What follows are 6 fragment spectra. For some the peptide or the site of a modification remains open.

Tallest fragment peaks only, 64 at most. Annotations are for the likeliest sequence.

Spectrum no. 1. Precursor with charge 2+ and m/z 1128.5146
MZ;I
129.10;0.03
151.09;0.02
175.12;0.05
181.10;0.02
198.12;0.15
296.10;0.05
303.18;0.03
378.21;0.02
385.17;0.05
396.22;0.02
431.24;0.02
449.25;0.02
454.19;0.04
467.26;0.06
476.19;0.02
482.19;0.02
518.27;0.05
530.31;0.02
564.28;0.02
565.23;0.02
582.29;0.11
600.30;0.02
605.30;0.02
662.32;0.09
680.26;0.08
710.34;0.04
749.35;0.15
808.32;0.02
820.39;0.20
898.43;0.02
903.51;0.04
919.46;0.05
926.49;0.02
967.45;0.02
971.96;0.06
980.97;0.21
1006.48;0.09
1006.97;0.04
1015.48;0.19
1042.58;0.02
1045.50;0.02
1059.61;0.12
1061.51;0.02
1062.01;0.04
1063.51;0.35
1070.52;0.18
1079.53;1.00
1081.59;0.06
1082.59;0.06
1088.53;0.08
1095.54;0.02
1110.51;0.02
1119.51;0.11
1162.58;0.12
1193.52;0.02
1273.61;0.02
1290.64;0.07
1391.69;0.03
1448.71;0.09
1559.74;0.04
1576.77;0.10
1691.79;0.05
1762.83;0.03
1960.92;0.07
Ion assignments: 175.12 is y(1); 198.12 is b(2)-H3PO4; 296.10 is b(2); 303.18 is y(2); 385.17 is internal PTAD; 396.22 is b(4)-H3PO4; 431.24 is y(3); 467.26 is b(5)-H3PO4; 476.19 is b(4)-H2O; 518.27 is y(4); 565.23 is b(5); 582.29 is b(6)-H3PO4; 605.30 is y(5); 662.32 is y(6); 680.26 is b(6); 710.34 is b(7)-H3PO4; 749.35 is y(7); 808.32 is b(7); 820.39 is y(8); 919.46 is y(9); 971.96 is y(20)-H2O++; 980.97 is y(20)++; 1006.48 is y(10); 1015.48 is y(21)-H3PO4++; 1045.50 is y(11)-H2O; 1063.51 is y(11); 1079.53 is p-H3PO4++; 1095.54 is b(11)-H3PO4; 1119.51 is p-H2O++; 1162.58 is y(12); 1193.52 is b(11); 1273.61 is y(13)-NH3; 1290.64 is y(13); 1391.69 is y(14); 1448.71 is y(15); 1559.74 is y(16)-NH3; 1576.77 is y(16); 1691.79 is y(17); 1762.83 is y(18); 1960.92 is y(20)
Potential peptides:
#1 KS[+79.9663]PTADQGTQVGSVASGSSQQR [80%]
Neutral mass: 2255.015 Da

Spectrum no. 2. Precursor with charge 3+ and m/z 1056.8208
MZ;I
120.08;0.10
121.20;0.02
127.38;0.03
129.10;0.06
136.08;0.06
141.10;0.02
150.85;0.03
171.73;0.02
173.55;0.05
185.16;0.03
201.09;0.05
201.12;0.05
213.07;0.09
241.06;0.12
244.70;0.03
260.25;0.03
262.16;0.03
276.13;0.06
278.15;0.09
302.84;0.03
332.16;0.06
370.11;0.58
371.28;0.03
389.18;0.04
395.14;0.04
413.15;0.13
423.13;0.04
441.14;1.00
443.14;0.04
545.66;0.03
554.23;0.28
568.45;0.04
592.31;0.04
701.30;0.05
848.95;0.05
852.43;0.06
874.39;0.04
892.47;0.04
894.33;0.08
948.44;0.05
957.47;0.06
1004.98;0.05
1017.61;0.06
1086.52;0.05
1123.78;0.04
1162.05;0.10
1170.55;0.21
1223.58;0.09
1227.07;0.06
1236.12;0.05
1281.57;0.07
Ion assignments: 120.08 is imm F; 129.10 is y(1)-H2O; 136.08 is imm Y; 201.09 is internal EA; 201.12 is internal SI; 213.07 is a(2); 241.06 is b(2); 276.13 is internal FQ; 278.15 is y(2); 332.16 is internal PSF; 370.11 is b(3); 413.15 is a(4); 423.13 is b(4)-H2O; 441.14 is b(4); 554.23 is b(5); 592.31 is y(5); 701.30 is b(6); 948.44 is y(17)++; 957.47 is y(8); 1004.98 is y(18)++; 1086.52 is y(9); 1162.05 is y(21)-NH3++; 1170.55 is y(21)++; 1223.58 is y(10)
Potential peptides:
#1 C[+39.9949]PEALFQPSFLGMEANGIHETTYNSIMK [40%]
Neutral mass: 3167.441 Da

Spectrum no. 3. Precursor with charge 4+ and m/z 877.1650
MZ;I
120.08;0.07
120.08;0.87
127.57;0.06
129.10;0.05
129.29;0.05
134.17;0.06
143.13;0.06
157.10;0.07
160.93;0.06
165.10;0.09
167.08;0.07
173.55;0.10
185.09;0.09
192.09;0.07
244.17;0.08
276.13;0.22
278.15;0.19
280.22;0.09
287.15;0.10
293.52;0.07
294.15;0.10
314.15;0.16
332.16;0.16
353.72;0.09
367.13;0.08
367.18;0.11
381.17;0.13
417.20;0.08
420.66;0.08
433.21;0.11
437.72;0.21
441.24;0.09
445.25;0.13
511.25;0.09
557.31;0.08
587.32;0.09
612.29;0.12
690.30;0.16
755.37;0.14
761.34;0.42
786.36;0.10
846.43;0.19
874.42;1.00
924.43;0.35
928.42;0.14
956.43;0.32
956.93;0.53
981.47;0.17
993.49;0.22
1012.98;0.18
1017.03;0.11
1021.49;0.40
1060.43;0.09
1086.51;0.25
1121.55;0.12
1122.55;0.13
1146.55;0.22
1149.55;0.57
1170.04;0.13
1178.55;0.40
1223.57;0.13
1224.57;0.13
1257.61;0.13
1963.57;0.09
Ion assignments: 120.08 is imm F; 129.10 is y(1)-H2O; 157.10 is internal PS-CO; 167.08 is internal PS-H2O; 185.09 is internal PS; 276.13 is internal FQ; 278.15 is y(2); 287.15 is b(2)-NH3; 314.15 is internal PSF-H2O; 332.16 is internal PSF; 381.17 is b(6)++; 437.72 is b(7)++; 445.25 is internal PSFL; 511.25 is b(8)++; 612.29 is y(10)++; 690.30 is b(5); 755.37 is y(6); 761.34 is b(6); 846.43 is a(7); 874.42 is b(7); 924.43 is y(17)-CH4SO++; 956.43 is y(17)++; 956.93 is y(17)++ isotope; 993.49 is a(8); 1012.98 is y(18)++; 1021.49 is b(8); 1086.51 is y(9); 1121.55 is a(9); 1122.55 is a(9) isotope; 1146.55 is y(21)-CH4SO++; 1149.55 is b(9); 1170.04 is y(21)-NH3++; 1178.55 is y(21)++; 1223.57 is y(10); 1224.57 is y(10) isotope
Potential peptides:
#1 FRC[+57.0215]PEALFQPSFLGM[+15.9949]EANGIHETTYNSIMK via the M+1 peak [90%]
Share of listed intensity explained: 77%
Neutral mass: 3504.631 Da (M+1 peak)
Order not shown by the fragments: F1-E5, P10-F12, G14-I20, E22-T24, Y25-I28, M29-K30

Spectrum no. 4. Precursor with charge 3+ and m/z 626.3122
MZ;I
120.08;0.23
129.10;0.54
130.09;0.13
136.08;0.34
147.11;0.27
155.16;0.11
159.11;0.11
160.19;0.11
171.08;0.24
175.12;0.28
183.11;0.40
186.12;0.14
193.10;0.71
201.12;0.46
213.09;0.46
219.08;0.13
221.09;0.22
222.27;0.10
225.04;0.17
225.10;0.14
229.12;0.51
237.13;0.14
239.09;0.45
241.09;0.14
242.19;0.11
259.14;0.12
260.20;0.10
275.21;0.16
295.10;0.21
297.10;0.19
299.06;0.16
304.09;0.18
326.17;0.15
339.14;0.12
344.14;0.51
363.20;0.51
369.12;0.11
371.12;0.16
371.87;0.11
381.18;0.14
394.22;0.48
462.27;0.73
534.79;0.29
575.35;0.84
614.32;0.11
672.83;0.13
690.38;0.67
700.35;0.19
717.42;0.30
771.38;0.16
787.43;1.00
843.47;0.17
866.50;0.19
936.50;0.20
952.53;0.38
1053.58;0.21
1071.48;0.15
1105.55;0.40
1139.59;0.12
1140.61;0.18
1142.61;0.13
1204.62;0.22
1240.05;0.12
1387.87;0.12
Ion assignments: 136.08 is imm Y; 175.12 is y(1); 193.10 is a(2); 201.12 is internal DL-CO; 213.09 is internal PD; 221.09 is b(2); 225.10 is internal SH; 229.12 is internal DL; 237.13 is internal HV; 259.14 is y(2)-NH3; 326.17 is internal PDL; 339.14 is internal NSH; 363.20 is y(3); 394.22 is y(7)++; 462.27 is y(4); 575.35 is y(5); 690.38 is y(6); 771.38 is b(7); 787.43 is y(7); 1071.48 is b(11)-H2O; 1105.55 is y(11); 1204.62 is y(12)
Potential peptides:
#1 GYINSHVSGSSPDLVSTR via the M+1 peak [99%]
Share of listed intensity explained: 52%
Neutral mass: 1875.915 Da (M+1 peak)
Order not shown by the fragments: G1-Y2, I3-H6, S8-S11, S16-T17

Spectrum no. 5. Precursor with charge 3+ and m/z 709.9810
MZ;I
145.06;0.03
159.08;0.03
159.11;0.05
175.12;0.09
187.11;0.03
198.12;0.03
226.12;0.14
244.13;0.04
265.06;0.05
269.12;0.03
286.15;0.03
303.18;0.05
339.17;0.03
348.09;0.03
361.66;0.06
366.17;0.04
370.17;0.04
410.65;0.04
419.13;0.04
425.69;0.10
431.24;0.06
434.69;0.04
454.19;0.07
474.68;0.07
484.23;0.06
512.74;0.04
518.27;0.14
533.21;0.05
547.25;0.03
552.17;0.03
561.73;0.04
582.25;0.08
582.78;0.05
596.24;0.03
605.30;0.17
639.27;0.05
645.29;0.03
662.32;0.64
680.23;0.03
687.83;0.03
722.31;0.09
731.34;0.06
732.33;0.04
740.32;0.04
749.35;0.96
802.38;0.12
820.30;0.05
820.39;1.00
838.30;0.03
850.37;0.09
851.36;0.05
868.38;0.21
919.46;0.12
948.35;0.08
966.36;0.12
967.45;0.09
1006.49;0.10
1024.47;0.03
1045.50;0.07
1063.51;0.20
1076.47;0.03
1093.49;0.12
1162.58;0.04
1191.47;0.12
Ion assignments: 145.06 is internal GS; 159.08 is internal GT; 159.11 is internal SV-CO; 175.12 is y(1); 187.11 is internal SV; 226.12 is internal VGS-H2O; 244.13 is internal VGS; 265.06 is b(2); 286.15 is y(2)-NH3; 303.18 is y(2); 339.17 is b(4)-H3PO4; 348.09 is b(3)-H2O; 366.17 is y(7)-H2O++; 419.13 is b(4)-H2O; 431.24 is y(3); 454.19 is b(5)-H3PO4; 518.27 is y(4); 552.17 is b(5); 582.25 is b(6)-H3PO4; 605.30 is y(5); 639.27 is b(7)-H3PO4; 645.29 is y(6)-NH3; 662.32 is y(6); 680.23 is b(6); 687.83 is y(14)-NH3++; 731.34 is y(7)-H2O; 732.33 is y(7)-NH3; 740.32 is b(8)-H3PO4; 749.35 is y(7); 802.38 is y(8)-H2O; 820.39 is y(8); 838.30 is b(8); 868.38 is b(9)-H3PO4; 919.46 is y(9); 948.35 is b(9)-H2O; 966.36 is b(9); 967.45 is b(10)-H3PO4; 1006.49 is y(10); 1024.47 is b(11)-H3PO4; 1045.50 is y(11)-H2O; 1063.51 is y(11); 1162.58 is y(12); 1191.47 is b(12)-H2O
Potential peptides:
#1 S[+79.9663]PTADQGTQVGSVASGSSQQR [95%]
Share of listed intensity explained: 83%
Neutral mass: 2126.921 Da
Order not shown by the fragments: S1-P2, T3-D5, G7-T8

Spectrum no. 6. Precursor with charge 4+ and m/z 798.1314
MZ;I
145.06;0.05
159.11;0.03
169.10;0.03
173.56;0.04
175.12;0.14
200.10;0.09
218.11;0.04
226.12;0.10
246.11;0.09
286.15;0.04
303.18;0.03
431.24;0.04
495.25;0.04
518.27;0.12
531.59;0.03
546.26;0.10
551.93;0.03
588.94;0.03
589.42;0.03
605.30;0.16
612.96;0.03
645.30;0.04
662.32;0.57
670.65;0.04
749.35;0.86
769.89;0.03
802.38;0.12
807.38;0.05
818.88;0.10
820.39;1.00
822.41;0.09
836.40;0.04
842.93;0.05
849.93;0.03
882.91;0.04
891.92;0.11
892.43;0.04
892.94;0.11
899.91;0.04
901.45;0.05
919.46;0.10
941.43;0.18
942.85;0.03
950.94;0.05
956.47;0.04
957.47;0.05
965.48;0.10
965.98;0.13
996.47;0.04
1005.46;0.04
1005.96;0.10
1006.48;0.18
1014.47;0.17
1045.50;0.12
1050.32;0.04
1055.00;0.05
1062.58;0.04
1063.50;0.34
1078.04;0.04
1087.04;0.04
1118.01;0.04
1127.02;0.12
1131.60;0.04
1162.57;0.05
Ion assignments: 145.06 is b(2); 169.10 is internal PA; 175.12 is y(1); 218.11 is a(3); 246.11 is b(3); 286.15 is y(2)-NH3; 303.18 is y(2); 431.24 is y(3); 495.25 is b(6)-H2O; 518.27 is y(4); 605.30 is y(5); 645.30 is y(6)-NH3; 662.32 is y(6); 749.35 is y(7); 802.38 is y(8)-H2O; 807.38 is b(16)++; 820.39 is y(8); 822.41 is b(17)-H3PO4++; 899.91 is b(18)++; 901.45 is y(9)-H2O; 919.46 is y(9); 941.43 is b(19)-H2O++; 965.48 is b(20)-H3PO4++; 965.98 is b(20)-H3PO4++ isotope; 1005.46 is b(20)-H2O++; 1005.96 is b(20)-NH3++; 1006.48 is y(10); 1014.47 is b(20)++; 1045.50 is y(11)-H2O; 1055.00 is b(21)-H2O++; 1062.58 is b(11); 1063.50 is y(11); 1087.04 is b(23)-H3PO4++; 1127.02 is b(23)-H2O++; 1131.60 is b(12)-H3PO4; 1162.57 is y(12)
Potential peptides:
#1 SGTPAVGAHRKS[+79.9663]PTADQGTQVGSVASGSSQQR [85%]
#2 SGTPAVGAHRKSPT[+79.9663]ADQGTQVGSVASGSSQQR [5%]
Too few site-determining ions to place the modification firmly.
Share of listed intensity explained: 79%
Neutral mass: 3188.496 Da
Order not shown by the fragments: S1-G2, P4-K11, S12-D16, Q17-G18, T19-Q20

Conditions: Peptides were produced with trypsin as the protease. The spectra were recorded on Orbitrap Fusion.